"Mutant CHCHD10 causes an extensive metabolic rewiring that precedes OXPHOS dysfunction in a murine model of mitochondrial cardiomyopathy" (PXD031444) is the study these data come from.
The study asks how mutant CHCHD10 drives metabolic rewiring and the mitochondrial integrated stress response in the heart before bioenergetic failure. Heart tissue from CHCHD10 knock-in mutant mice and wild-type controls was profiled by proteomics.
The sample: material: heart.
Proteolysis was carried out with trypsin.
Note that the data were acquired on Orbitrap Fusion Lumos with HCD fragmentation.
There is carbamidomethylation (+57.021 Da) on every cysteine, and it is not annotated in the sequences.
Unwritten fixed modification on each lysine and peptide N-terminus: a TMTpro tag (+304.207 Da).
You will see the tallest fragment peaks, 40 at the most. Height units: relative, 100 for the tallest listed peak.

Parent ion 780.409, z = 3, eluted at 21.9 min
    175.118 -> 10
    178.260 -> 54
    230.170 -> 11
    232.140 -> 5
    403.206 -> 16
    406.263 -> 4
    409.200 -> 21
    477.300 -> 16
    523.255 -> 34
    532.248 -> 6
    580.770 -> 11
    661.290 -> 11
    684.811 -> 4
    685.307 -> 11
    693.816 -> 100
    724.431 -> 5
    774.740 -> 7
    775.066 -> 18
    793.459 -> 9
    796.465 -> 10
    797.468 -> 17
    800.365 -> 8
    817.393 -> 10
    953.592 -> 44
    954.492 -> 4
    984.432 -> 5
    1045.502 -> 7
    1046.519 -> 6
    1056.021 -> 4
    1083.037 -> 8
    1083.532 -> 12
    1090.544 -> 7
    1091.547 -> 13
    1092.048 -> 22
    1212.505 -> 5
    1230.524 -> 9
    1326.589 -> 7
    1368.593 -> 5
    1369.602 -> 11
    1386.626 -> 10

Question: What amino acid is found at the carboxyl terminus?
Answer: Residue: arginine (R).

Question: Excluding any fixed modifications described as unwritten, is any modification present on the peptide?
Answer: No.

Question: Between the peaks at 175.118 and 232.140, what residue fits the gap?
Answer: The interval measures 57.022 and matches glycine (G), residue mass 57.021.

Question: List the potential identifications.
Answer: TKDPEDLDREEGNGR - 99%

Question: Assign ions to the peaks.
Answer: y12++ at 693.816 | b3 at 953.592 | y9++ at 523.255 | y7++ at 409.200 | b3++ at 477.300 | y4 at 403.206 | y12-NH3++ at 685.307 | y12-NH3 at 1369.602 | y6 at 661.290 | y10++ at 580.770 | y12 at 1386.626 | y1 at 175.118 | y7 at 817.393 | y7-NH3 at 800.365 | prec-NH3+++ at 774.740 | y9 at 1045.502 | y5 at 532.248 | y2 at 232.140 | y12-H2O++ at 684.811 | b1 at 406.263

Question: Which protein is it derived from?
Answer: Nexilin (Nexn, Q7TPW1), residues 121 to 135.

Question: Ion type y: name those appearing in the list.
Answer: y1, y2, y4, y5, y6, y7, y9, y10 and y12.

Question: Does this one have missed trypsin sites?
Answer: Missed sites: 2, after K2 and R9.